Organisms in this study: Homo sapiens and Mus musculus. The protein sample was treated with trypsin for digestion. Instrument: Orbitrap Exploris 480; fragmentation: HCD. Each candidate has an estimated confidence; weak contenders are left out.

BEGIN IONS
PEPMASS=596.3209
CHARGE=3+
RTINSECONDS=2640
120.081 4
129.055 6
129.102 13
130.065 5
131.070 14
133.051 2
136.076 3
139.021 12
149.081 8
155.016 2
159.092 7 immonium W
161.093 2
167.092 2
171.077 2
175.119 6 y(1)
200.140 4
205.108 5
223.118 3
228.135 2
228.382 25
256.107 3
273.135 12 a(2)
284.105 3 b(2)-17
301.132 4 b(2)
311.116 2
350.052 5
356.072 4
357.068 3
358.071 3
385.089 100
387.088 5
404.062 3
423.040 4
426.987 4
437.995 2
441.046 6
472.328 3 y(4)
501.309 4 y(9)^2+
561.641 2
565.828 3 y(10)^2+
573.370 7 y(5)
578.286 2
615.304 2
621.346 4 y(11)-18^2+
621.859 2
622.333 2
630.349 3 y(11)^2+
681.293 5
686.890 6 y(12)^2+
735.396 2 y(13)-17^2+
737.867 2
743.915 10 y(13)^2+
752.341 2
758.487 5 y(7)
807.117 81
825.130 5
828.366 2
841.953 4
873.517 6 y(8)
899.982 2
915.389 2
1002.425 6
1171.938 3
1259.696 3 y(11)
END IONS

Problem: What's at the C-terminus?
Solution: That is arginine (R).

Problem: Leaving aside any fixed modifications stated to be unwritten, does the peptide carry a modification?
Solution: No, none to report.

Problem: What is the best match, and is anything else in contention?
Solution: NWNIEEKDGKTAILR
Match probability: 0.99
Runners-up: none found

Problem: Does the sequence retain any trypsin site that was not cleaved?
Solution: Cleavage was missed after K7 and K10, for a total of 2.